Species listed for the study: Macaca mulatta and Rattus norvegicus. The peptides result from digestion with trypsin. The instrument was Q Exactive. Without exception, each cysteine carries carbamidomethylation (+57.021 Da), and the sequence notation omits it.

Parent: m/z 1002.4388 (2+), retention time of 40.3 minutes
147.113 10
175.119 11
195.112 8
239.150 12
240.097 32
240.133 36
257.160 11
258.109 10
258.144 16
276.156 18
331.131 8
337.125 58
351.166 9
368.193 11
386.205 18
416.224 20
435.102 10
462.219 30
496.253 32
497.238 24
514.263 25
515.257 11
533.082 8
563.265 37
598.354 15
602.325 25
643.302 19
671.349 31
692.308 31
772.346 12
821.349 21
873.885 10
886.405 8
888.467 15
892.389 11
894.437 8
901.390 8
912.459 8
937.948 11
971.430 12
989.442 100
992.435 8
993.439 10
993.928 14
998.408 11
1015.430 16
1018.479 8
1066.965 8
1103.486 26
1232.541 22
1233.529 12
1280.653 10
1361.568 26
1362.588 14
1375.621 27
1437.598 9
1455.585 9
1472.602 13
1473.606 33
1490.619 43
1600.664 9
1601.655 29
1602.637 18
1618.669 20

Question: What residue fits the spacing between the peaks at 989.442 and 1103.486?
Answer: Taking the difference yields 114.044, in agreement with asparagine (N), residue mass 114.043.

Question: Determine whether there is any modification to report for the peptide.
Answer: Yes, this peptide carries acetylation on the N-terminus.

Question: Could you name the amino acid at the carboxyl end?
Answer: That is lysine (K).

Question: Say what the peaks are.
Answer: {"y1": 147.113, "y2": 276.156, "y4": 462.219, "y5": 563.265, "y6": 692.308, "y7": 821.349, "y8": 892.389, "y9": 989.442, "y10": 1103.486, "y11": 1232.541, "y12": 1361.568, "y13": 1490.619, "y14": 1618.669, "y15++": 873.885, "b2": 258.109, "b3": 386.205, "b4": 514.263, "b5": 643.302, "b6": 772.346, "b7": 901.390, "b8": 1015.430, "y2-H2O": 258.144, "y9-H2O": 971.430, "y13-H2O": 1472.602, "y14-H2O": 1600.664, "y14-NH3": 1601.655, "b2-H2O": 240.097, "b3-H2O": 368.193, "b4-H2O": 496.253, "b4-NH3": 497.238, "b8-NH3": 998.408, "prec-H2O++": 993.439, "prec-NH3++": 993.928, "internal QK": 257.160}

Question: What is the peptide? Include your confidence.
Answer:
#1 (+42.01)-SQKQEEENPAEETGEEK: 0.99